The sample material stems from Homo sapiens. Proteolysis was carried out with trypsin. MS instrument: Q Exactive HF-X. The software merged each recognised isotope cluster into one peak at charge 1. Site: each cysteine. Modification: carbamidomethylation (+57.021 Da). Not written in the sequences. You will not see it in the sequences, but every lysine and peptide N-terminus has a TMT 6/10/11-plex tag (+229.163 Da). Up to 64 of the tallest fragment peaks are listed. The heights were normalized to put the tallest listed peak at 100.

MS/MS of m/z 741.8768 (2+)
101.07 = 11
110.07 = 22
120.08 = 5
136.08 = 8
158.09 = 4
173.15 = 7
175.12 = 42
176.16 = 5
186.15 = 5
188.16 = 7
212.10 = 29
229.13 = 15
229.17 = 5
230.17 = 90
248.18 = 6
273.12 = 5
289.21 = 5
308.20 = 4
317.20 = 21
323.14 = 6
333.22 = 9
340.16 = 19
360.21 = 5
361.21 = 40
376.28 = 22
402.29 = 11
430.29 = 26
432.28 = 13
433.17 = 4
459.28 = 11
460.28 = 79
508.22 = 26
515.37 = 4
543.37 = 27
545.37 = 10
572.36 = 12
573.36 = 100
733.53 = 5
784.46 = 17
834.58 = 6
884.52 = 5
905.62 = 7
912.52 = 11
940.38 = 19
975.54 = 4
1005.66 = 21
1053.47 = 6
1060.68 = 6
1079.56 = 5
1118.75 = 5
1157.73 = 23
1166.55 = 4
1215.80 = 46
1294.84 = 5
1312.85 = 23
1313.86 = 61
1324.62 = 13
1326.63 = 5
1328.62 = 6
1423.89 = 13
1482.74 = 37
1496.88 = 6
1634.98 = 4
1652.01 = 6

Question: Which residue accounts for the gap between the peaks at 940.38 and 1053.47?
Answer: The peaks are 113.09 apart, matching leucine or isoleucine (L/I) with residue mass 113.08.

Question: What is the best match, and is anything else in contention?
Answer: SILPYGDSMDR (prob. 0.99)

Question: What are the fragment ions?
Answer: 230.17 (cleaved tag), 175.12 (y1), 1482.74 (precursor), 543.37 (b3), 508.22 (y4), 430.29 (b2), 317.20 (b1), 940.38 (y8), 402.29 (a2), 136.08 (immonium Y), 1053.47 (y9), 289.21 (a1), 273.12 (y2-NH3), 158.09 (y1-NH3), 515.37 (a3), 975.54 (b7), 1166.55 (y10)

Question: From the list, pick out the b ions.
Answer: b1, b2, b3 and b7.

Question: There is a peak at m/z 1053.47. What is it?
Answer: The peak at m/z 1053.47 is y9: the last 9 residues (LPYGDSMDR), charge 1+.

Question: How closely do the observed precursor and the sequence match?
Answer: Compared with the calculated m/z (741.8766), the error amounts to +0.2 ppm.

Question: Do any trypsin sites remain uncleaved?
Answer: It has none.